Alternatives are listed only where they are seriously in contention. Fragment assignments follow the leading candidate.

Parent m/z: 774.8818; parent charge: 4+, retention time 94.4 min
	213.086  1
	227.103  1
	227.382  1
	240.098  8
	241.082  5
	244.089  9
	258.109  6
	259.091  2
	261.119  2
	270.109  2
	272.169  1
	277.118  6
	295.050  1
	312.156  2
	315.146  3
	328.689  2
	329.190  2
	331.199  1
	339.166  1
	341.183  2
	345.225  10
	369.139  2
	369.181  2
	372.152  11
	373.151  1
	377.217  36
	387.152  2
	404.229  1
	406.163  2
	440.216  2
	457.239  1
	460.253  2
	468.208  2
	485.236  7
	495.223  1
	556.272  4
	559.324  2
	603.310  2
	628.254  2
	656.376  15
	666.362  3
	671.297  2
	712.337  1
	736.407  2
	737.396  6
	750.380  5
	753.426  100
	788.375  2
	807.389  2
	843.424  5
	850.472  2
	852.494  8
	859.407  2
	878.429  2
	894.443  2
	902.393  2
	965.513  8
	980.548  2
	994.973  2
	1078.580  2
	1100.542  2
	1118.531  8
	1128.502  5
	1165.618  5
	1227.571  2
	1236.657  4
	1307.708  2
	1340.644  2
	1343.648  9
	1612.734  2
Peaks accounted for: 240.098 = int. EQ-H2O, 241.082 = int. EE-H2O, 244.089 = b3, 258.109 = int. EQ, 259.091 = int. EE, 270.109 = int. PGD, 277.118 = int. FE, 312.156 = int. PVD, 328.689 = y6++, 345.225 = y3, 369.139 = int. EEQ-H2O, 372.152 = b4, 377.217 = y7++, 387.152 = int. EEQ, 406.163 = int. FEE, 457.239 = a5, 460.253 = y4, 468.208 = b5-NH3, 485.236 = b5, 495.223 = int. PQPGD, 556.272 = b6, 559.324 = y5, 656.376 = y6, 671.297 = b7, 712.337 = b14-NH3++, 736.407 = y7-NH3, 753.426 = y7, 852.494 = y8, 980.548 = y9, 1118.531 = b11, 1343.648 = b13, 1612.734 = b16
Leading candidate: DGAQLADFSGRPQPGDVFEEQVPPVDLGR
How sure: very high
Elemental formula: C135H206N38O46; Bonds covered: 15 of 28; From protein: Transcription termination/antitermination protein NusA (nusA, A1B585); Location: 105-133; Organism: Paracoccus denitrificans; Order taken from the database: D1-A3, F8-R11, P12-Q13, P14-D16, V17-E20, L27-R29

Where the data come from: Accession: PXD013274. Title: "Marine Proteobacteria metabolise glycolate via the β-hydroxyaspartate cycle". Taxonomy: Paracoccus denitrificans PD1222. Sample conditions: strain: PD1222; material: cells; time: mid-exponential phase; extract: SDS lysate, tryptic peptides (SP3). Proteins were proteolysed with trypsin. The peptides were measured on Q Exactive.